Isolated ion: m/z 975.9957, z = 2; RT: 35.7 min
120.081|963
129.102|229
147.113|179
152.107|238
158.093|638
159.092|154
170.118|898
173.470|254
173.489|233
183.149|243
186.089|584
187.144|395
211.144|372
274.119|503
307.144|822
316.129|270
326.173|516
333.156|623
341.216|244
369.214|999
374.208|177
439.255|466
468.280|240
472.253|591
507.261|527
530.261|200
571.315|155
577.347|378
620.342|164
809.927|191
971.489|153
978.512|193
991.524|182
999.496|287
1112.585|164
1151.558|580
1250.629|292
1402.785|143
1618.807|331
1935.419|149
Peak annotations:
y1	147.11
y2	307.14
y4	507.26
y5	620.34
y9	991.52
y10	1151.56
y11	1250.63
y14(2+)	809.93
b2	186.09
b3	333.16
y1-H2O	129.10
b3-NH3	316.13
a2	158.09
int NLL	341.22
int PGK[hydroxyisobutyryl]	369.21
int PGK[hydroxyisobutyryl]V	468.28
Imm-F	120.08
Best hit: NAFPGK[hydroxyisobutyryl]VC[Carbamidomethyl]GSNLLSIC[Carbamidomethyl]K (prob. 90%)
PTMs: hydroxyisobutyrylation on K6, carbamidomethylation on C8 and carbamidomethylation on C16
Matched intensity: 52%
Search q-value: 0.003
Source protein: Myelin proteolipid protein (Plp1, P60202)
Residues: 213-229
Organism: Mus musculus
Neutral mass: 1949.977 Da
Cleavage: one end was not made by the enzyme

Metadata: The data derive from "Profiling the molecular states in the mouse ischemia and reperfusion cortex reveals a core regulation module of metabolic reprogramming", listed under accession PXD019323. The origin of the sample is Mus musculus. Cleaved with trypsin. The instrument was Q Exactive Plus, and the fragmentation method was HCD.